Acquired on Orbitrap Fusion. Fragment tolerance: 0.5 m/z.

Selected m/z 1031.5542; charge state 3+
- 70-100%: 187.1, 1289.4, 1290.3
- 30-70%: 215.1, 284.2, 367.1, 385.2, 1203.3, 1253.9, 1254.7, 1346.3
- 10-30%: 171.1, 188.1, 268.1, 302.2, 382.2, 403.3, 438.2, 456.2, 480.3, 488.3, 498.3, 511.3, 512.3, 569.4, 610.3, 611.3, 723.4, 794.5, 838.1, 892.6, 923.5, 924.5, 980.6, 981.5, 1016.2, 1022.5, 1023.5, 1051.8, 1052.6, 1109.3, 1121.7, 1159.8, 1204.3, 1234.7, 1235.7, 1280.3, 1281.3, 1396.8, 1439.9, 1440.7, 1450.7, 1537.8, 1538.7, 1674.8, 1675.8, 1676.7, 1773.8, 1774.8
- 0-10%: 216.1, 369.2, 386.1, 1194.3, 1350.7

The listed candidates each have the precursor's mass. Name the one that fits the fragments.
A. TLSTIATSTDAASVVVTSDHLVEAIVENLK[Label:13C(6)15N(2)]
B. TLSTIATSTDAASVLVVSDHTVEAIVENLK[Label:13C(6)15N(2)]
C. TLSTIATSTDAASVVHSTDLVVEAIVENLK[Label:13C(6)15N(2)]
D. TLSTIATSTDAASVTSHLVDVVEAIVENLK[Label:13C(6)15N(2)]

C, TLSTIATSTDAASVVHSTDLVVEAIVENLK[Label:13C(6)15N(2)].

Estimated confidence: very strong, 99%
Peaks accounted for:
m/z 268.1: y2
m/z 382.2: y3
m/z 511.3: y4
m/z 610.3: y5
m/z 723.4: y6
m/z 794.5: y7
m/z 923.5: y8
m/z 1022.5: y9
m/z 1121.7: y10
m/z 1234.7: y11
m/z 1450.7: y13
m/z 1674.8: y15
m/z 838.1: y15^2
m/z 1773.8: y16
m/z 980.6: y18^2
m/z 1016.2: y19^2
m/z 1051.8: y20^2
m/z 1109.3: y21^2
m/z 1159.8: y22^2
m/z 1203.3: y23^2
m/z 1253.9: y24^2
m/z 1289.4: y25^2
m/z 1439.9: y28^2
m/z 215.1: b2
m/z 302.2: b3
m/z 403.3: b4
m/z 1194.3: y23-18^2
m/z 1280.3: y25-18^2
m/z 284.2: b3-18
m/z 385.2: b4-18
m/z 498.3: b5-18
m/z 569.4: b6-18
m/z 187.1: a2
m/z 488.3: a5
m/z 1537.8: y14 or b16-18
m/z 386.1: b4-18 isotope
m/z 512.3: y4 isotope
m/z 611.3: y5 isotope
m/z 924.5: y8 isotope
m/z 1675.8: y15 isotope
m/z 1774.8: y16 isotope